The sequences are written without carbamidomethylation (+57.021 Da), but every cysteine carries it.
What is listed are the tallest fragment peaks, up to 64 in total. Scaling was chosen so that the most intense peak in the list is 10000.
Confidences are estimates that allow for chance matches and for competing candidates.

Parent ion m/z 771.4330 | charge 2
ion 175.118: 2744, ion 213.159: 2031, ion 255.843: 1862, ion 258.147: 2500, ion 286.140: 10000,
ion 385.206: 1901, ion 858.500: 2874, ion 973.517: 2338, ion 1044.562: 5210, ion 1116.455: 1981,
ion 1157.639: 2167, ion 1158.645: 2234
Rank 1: DGIVLADGLAIESLR (0.90)
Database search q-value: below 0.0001; Measured neutral mass: 1540.851 Da; Residues whose order the peaks leave open: D1-I3, G8-L14
Peak annotations: 175.118 y1; 858.500 y8; 973.517 y9; 1044.562 y10; 1157.639 y11; 286.140 b3; 385.206 b4; 258.147 a3; 213.159 int IV; 1158.645 y11 M+1

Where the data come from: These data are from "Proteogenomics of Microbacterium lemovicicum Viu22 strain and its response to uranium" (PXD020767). The specimen is from Microbacterium sp. LEw-1055. Cleavage enzyme: trypsin. The measurements were made on Q Exactive HF.